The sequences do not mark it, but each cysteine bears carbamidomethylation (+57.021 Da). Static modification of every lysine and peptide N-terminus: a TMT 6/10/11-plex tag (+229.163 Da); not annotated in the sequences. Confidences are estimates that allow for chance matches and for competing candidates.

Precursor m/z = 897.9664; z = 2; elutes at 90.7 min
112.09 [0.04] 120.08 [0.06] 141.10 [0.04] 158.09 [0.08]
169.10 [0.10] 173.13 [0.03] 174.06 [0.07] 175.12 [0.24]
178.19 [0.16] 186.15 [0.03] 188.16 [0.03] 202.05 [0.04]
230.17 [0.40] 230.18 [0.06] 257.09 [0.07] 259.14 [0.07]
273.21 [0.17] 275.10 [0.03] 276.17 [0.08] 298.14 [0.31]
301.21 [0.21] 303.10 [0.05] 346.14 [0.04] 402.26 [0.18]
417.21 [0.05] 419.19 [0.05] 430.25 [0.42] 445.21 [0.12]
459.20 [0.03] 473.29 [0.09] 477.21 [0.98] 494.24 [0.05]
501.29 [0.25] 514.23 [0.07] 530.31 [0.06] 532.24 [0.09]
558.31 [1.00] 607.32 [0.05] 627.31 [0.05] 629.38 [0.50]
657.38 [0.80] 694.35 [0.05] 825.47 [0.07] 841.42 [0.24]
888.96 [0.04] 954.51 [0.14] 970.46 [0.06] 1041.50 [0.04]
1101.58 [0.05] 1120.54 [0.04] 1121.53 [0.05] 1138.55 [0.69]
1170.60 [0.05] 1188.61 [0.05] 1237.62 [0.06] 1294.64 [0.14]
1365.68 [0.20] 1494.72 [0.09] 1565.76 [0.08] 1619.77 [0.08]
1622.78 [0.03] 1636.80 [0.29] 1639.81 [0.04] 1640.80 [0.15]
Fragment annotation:
175.12 → y_1 +R
276.17 → y_2 +T
494.24 → y_3 +W(diox)
607.32 → y_4 +I
694.35 → y_5 +S
841.42 → y_6 +F
970.46 → y_7 +E
1041.50 → y_8 +A
1138.55 → y_9 +P
1237.62 → y_10 +V
1294.64 → y_11 +G
1365.68 → y_12 +A
1494.72 → y_13 +E
301.21 → b_1 +A
430.25 → b_2 +E
501.29 → b_3 +A
558.31 → b_4 +G
657.38 → b_5 +V
825.47 → b_7 +PA
954.51 → b_8 +E
1101.58 → b_9 +F
1188.61 → b_10 +S
158.09 → y_1-17
259.14 → y_2-17
477.21 → y_3-17
1120.54 → y_9-18
1121.53 → y_9-17
1170.60 → b_10-18
273.21 → a_1
402.26 → a_2
473.29 → a_3
530.31 → a_4
629.38 → a_5
888.96 → p-18^2
141.10 → PA-28 internal
169.10 → PA internal
298.14 → PAE internal
419.19 → SIW(diox) internal
445.21 → PAEF internal
532.24 → PAEFS internal
112.09 → R-17 immonium
120.08 → F immonium
230.17 → cleaved tag
Peptide: AEAGVPAEFSIW(diox)TR, probability 90%
Modifications: dioxidation on W12
Theoretical neutral mass: 1793.9151 Da
Bond coverage: 13 of 13
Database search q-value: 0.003
Source protein: Filamin-A (FLNA, P21333)
Order not shown by the fragments: none

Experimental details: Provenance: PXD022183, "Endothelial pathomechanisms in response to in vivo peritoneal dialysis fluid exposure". Species of origin: Homo sapiens. Peptides were produced with trypsin as the protease. Instrument: Q Exactive, HCD.